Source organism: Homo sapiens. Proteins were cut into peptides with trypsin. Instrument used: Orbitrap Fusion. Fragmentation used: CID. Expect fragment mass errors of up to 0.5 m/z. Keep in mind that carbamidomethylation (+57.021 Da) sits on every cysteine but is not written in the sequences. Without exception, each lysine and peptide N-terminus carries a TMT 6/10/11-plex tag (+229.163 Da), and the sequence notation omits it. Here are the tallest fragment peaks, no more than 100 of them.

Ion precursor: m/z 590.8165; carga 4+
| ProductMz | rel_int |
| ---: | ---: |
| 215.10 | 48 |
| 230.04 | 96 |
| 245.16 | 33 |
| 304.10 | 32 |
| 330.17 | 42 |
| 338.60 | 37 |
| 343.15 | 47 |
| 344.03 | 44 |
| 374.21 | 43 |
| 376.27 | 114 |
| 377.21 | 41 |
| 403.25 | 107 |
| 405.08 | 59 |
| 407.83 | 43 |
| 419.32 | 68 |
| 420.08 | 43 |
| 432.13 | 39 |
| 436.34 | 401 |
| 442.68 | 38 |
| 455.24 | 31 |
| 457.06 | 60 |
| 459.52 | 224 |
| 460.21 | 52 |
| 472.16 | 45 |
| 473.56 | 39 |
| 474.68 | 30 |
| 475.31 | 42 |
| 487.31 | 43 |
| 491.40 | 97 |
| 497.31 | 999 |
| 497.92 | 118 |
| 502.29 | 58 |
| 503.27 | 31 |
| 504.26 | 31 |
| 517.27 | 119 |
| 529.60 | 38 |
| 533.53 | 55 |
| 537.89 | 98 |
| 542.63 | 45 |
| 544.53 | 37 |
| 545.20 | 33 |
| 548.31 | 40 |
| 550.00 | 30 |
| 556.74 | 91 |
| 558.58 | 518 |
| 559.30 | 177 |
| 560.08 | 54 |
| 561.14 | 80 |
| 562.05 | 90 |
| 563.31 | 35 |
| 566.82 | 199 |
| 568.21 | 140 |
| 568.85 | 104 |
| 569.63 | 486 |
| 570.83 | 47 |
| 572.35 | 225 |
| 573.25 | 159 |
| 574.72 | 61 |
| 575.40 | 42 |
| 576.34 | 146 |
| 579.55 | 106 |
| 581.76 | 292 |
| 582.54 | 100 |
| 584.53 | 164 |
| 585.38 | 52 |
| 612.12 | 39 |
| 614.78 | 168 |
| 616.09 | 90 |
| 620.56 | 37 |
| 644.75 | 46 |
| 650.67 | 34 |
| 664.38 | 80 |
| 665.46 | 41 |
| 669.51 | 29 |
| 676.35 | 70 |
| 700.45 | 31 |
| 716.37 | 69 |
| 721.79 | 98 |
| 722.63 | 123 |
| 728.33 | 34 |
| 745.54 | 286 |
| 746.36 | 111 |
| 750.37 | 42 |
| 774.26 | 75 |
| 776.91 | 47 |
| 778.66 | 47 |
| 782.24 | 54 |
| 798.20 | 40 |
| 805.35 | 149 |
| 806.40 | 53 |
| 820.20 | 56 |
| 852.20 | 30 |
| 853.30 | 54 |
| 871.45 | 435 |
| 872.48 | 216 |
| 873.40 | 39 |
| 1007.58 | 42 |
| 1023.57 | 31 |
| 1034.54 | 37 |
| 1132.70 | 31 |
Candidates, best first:
1. SGSSQELDVKPSASPQER: 99%
Modifications: only the fixed ones; Elemental formula: C93[13C]8H168N26[15N]2O36; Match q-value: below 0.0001; Protein match: Serine/arginine repetitive matrix protein 2 (SRRM2, Q9UQ35); Position in protein: 1539-1556; Protein's organism: Homo sapiens; Neutral mass: 2359.237 Da; Residues the ladder does not order: S1-G2, S12-A13, S14-P15, E17-R18
Labelled peaks:
304.10	y2
374.21	b2
432.13	y3
436.34	y8++
548.31	b4
566.82	b9++
614.78	y9++
616.09	y5
664.38	y10++
676.35	b5
721.79	y11++
745.54	b10++
774.26	y7
805.35	b6
806.40	b6 13C
871.45	y8
872.48	y8 13C
1132.70	b9